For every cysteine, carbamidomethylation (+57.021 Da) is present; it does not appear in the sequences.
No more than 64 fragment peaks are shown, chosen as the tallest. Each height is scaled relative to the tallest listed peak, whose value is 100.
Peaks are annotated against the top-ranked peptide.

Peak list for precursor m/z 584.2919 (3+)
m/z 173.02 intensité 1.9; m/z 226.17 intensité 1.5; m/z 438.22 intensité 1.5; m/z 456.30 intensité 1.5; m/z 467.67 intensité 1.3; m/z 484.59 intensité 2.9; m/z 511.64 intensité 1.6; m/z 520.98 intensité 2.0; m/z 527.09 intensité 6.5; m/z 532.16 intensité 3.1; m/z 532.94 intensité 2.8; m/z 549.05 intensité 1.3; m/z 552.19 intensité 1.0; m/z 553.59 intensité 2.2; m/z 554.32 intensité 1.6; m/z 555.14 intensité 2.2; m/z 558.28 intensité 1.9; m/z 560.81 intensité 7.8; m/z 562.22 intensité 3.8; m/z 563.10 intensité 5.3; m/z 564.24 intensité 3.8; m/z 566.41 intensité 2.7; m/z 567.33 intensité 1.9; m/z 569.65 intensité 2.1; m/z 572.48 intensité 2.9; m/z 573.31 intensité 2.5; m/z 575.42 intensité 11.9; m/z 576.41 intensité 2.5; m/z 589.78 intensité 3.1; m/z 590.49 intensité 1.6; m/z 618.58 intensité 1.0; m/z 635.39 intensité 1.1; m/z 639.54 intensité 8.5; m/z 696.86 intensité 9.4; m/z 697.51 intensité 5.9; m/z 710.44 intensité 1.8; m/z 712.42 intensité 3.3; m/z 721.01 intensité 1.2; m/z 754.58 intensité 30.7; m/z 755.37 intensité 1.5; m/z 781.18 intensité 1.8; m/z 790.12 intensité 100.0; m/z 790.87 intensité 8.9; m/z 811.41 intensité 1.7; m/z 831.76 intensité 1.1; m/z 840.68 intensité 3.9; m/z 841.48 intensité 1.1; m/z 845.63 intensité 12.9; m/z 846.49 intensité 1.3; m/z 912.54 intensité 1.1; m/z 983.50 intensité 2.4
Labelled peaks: y10^2+ (532.16), y11^2+ (589.78), y12^2+ (639.54), y13^2+ (696.86), y14^2+ (754.58), y15^2+ (790.12), y16^2+ (840.68), y16^3+ (560.81)
Candidate sequences: {"ATADDVDEAYRAAALAK": "99%"}
Mods: none
Chemical formula: C74H119N21O28
Theoretical neutral mass: 1749.8533 Da
Mass error: +0.3 ppm
Matched intensity: 58%
Bond coverage: 7 of 16
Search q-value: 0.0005
Organism: Bacillus subtilis
Neutral mass: 1749.854 Da
Residues the ladder does not order: E8-K17

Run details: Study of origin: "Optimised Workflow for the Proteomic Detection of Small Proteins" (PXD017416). Derived from Bacillus subtilis subsp. subtilis str. 168. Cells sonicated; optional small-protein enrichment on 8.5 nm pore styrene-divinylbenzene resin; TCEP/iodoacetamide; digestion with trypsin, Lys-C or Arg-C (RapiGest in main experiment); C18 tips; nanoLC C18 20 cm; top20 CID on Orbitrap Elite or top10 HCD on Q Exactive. The peptides result from digestion with trypsin. Frag. method: CID. MS2 resolution: low (0.5 m/z tolerance).